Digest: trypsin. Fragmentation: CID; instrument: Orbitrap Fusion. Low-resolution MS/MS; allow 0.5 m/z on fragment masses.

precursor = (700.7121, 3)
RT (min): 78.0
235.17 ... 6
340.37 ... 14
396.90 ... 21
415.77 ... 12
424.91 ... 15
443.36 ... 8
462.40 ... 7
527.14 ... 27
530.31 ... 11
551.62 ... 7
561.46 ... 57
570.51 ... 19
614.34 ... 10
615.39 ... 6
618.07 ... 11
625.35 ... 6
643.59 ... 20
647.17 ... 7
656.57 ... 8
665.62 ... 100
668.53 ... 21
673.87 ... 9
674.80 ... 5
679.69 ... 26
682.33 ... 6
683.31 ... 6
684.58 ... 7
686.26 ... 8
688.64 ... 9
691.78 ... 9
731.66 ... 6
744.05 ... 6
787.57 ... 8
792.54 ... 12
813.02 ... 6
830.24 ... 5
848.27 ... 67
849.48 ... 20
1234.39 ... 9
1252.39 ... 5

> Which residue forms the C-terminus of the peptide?
Arginine, R.

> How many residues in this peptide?
The peptide is 17 residues long.

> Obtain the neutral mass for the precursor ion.
2099.114 Da, where the mass equals 3 times (m/z − 1.00728).

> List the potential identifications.
1) (tmt)-HLAQLMESIPHSPGPTR (confidence 99%)

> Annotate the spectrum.
614.34: y6 | 848.27: y8 | 424.91: y8++ | 340.37: b4++ | 792.54: b5 | 396.90: b5++ | 570.51: b8++ | 744.05: b11++ | 787.57: b12++ | 415.77: y8-H2O++ | 561.46: b8-H2O++ | 618.07: b9-H2O++ | 527.14: y5 or b7++

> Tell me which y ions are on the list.
y6 and y8.

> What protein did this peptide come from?
Glutaminyl-peptide cyclotransferase-like protein (QPCTL, Q9NXS2), residues 242 to 258.

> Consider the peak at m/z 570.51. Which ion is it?
At m/z 570.51 the ion is b8++, which denotes the first 8 residues (HLAQLMES), charge 2+.

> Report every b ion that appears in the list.
b4, b5, b8, b11 and b12.